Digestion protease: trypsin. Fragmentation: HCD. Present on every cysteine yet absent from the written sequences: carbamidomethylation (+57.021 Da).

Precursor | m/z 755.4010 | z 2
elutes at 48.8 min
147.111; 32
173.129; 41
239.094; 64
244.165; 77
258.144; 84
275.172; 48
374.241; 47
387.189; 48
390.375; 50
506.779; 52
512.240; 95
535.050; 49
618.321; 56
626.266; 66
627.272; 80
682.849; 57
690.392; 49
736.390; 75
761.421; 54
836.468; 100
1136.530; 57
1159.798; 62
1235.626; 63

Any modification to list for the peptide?
None to report.

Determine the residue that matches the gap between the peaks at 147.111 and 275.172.
Spacing 128.061 -> glutamine (Q), residue mass 128.059.

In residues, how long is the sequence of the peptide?
Residues: 13.

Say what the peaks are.
147.111 [y1 +K] | 275.172 [y2 +Q] | 374.241 [y3 +V] | 836.468 [y7] | 258.144 [b2 +KE] | 387.189 [b3 +E] | 512.240 [b9²⁺] | 1235.626 [b11 +IV] | 618.321 [b11²⁺] | 682.849 [y12-NH3²⁺]

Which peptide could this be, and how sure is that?
KEESLSPHDIVQK
Estimated confidence: very strong

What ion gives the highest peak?
m/z 836.468 is y7: the last 7 residues (PHDIVQK), charge 1+.

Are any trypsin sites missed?
1; cleavage was missed after K1.